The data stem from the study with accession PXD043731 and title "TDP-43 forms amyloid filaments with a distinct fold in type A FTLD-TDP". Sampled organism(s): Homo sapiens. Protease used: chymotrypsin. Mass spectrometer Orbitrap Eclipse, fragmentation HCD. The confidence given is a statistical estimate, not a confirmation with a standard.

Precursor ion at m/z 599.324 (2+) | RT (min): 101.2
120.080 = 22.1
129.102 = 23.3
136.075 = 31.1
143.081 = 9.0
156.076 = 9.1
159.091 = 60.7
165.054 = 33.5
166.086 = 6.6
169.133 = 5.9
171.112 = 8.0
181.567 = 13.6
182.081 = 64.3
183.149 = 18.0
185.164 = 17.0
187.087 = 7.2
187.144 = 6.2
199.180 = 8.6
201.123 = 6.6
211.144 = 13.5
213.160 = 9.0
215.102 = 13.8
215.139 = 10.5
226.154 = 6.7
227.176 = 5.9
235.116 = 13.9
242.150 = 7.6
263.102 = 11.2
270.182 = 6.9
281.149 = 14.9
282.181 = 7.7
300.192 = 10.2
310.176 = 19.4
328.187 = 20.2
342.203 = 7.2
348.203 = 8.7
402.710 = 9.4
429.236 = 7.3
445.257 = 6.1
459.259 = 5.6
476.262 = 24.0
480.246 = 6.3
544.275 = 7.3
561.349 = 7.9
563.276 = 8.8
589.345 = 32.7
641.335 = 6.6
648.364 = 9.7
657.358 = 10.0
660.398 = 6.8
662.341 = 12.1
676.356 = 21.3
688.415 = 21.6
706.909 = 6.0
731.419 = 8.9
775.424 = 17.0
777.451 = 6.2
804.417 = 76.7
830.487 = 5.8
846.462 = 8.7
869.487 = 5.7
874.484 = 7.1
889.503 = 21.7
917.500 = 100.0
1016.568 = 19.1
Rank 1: AAWPHLQLVY
Posterior probability: 0.99
Runners-up: none found
Mods: none | Formula: C59H84N14O13 | Theoretical neutral mass: 1196.6342 Da | Explained intensity: 56% | Backbone bonds with an ion: 7 of 9 | Observed mass: 1196.633 Da
Interpreted peaks:
120.080 = 22.1 none
129.102 = 23.3 none
136.075 = 31.1 immonium Y
143.081 = 9.0 b2+
156.076 = 9.1 none
159.091 = 60.7 immonium W
165.054 = 33.5 none
166.086 = 6.6 none
169.133 = 5.9 none
171.112 = 8.0 none
181.567 = 13.6 none
182.081 = 64.3 y1+
183.149 = 18.0 none
185.164 = 17.0 int(LV-CO)
187.087 = 7.2 none
187.144 = 6.2 none
199.180 = 8.6 none
201.123 = 6.6 none
211.144 = 13.5 none
213.160 = 9.0 int(LV)
215.102 = 13.8 none
215.139 = 10.5 none
226.154 = 6.7 none
227.176 = 5.9 none
235.116 = 13.9 none
242.150 = 7.6 int(LQ)
263.102 = 11.2 none
270.182 = 6.9 none
281.149 = 14.9 y2+
282.181 = 7.7 none
300.192 = 10.2 none
310.176 = 19.4 none
328.187 = 20.2 none
342.203 = 7.2 none
348.203 = 8.7 int(PHL)
402.710 = 9.4 b7++
429.236 = 7.3 none
445.257 = 6.1 none
459.259 = 5.6 none
476.262 = 24.0 int(PHLQ)
480.246 = 6.3 none
544.275 = 7.3 none
561.349 = 7.9 none
563.276 = 8.8 b5+
589.345 = 32.7 int(PHLQL)
641.335 = 6.6 none
648.364 = 9.7 a6+
657.358 = 10.0 none
660.398 = 6.8 none
662.341 = 12.1 none
676.356 = 21.3 b6+
688.415 = 21.6 int(PHLQLV)
706.909 = 6.0 none
731.419 = 8.9 none
775.424 = 17.0 none
777.451 = 6.2 none
804.417 = 76.7 b7+
830.487 = 5.8 none
846.462 = 8.7 none
869.487 = 5.7 y7+
874.484 = 7.1 none
889.503 = 21.7 a8+
917.500 = 100.0 b8+
1016.568 = 19.1 b9+